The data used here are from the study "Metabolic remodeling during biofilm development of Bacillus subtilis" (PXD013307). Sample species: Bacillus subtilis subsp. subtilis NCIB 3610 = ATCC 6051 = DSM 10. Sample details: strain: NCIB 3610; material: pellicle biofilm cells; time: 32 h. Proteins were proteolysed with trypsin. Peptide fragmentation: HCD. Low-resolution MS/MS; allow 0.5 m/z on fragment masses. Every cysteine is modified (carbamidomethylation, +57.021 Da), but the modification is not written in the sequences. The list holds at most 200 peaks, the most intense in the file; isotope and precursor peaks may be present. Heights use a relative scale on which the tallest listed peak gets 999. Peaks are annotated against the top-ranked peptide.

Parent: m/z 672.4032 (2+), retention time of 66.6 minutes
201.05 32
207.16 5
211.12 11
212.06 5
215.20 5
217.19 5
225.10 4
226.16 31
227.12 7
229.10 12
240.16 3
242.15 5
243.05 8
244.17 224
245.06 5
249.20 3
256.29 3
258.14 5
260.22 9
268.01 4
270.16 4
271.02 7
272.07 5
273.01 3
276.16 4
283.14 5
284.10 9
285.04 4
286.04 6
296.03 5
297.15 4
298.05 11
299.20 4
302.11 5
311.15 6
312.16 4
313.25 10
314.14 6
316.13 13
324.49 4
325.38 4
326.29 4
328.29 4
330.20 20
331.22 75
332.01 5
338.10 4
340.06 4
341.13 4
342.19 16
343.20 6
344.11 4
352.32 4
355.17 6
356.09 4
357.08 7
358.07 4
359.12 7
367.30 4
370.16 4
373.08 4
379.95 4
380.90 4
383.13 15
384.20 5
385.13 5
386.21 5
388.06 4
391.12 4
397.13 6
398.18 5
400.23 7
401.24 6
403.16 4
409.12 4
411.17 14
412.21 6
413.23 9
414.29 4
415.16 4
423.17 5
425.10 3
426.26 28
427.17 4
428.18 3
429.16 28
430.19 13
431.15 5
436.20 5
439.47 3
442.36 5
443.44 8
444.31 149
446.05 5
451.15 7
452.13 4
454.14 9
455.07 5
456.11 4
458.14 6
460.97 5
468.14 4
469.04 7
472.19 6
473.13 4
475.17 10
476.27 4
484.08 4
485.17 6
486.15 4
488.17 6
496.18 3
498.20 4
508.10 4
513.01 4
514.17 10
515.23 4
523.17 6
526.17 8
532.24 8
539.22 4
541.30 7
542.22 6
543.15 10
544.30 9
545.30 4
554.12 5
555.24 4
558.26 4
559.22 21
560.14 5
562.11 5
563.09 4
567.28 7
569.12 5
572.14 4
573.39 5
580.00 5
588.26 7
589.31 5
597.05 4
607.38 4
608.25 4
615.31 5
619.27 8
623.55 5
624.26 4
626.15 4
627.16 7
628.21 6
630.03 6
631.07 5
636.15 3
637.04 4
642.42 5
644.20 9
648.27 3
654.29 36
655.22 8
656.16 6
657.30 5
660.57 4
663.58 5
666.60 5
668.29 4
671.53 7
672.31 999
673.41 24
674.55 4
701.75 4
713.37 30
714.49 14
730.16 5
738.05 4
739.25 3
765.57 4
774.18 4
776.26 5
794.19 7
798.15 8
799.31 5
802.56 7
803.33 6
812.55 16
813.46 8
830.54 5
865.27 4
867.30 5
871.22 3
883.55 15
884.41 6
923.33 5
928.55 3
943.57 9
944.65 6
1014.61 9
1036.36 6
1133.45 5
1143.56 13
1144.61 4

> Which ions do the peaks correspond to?
y(2) +LK = 260.22 | y(3) +V = 359.12 | y(7) = 713.37 | y(8) +V = 812.55 | y(9) +A = 883.55 | y(10) +M = 1014.61 | b(2) +SL = 201.05 | b(3) +E = 330.20 | b(5) +MA = 532.24 | b(5)-H2O = 514.17 | a(3) = 302.11 | b(5)-H2O M+1 = 515.23 | y(7) M+1 = 714.49 | y(8) M+1 = 813.46 | y(9) M+1 = 884.41

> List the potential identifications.
  SLEMAVGLLAVLK (secure)

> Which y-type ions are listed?
y2, y3, y7, y8, y9 and y10.

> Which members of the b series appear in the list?
b2, b3 and b5.

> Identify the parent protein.
Dimodular nonribosomal peptide synthase (dhbF, P45745), residues 1574 to 1586.

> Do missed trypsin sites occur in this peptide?
No, none.